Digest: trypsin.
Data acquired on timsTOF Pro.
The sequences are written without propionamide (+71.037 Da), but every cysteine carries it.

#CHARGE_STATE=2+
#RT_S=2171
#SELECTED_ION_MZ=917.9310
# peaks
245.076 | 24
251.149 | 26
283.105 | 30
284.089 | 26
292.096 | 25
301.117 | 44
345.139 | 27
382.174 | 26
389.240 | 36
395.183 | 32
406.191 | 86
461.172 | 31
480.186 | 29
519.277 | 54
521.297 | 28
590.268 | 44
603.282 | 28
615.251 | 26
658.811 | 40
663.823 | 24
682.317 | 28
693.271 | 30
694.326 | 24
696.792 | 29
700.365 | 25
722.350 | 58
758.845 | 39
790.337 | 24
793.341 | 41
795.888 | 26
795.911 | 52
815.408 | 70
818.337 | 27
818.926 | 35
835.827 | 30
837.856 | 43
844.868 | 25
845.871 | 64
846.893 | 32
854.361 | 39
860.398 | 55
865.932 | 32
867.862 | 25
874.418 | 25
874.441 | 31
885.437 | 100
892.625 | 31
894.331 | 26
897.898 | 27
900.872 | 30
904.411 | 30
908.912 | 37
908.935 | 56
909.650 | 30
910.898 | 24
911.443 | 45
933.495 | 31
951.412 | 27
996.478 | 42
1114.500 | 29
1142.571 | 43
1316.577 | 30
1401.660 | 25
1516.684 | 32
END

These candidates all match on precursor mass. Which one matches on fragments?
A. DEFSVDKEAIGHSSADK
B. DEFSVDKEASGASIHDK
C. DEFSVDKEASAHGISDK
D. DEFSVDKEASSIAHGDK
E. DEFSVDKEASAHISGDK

Result: E, DEFSVDKEASAHISGDK. Count of matched b and y ions: 8 for A, 8 for B, 11 for C, 10 for D and 14 for E.

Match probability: 99%
Fragment assignments:
885.437  y9
406.191  y4
722.350  y14(2+)
860.398  y16(2+)
519.277  y5
590.268  b11(2+)
1142.571  y11
996.478  y10-H2O
758.845  b14(2+)
908.912  prec-H2O(2+)
1516.684  b14
461.172  b4-H2O
693.271  b6
1316.577  b12
795.888  y15(2+)
844.868  b16(2+)
245.076  b2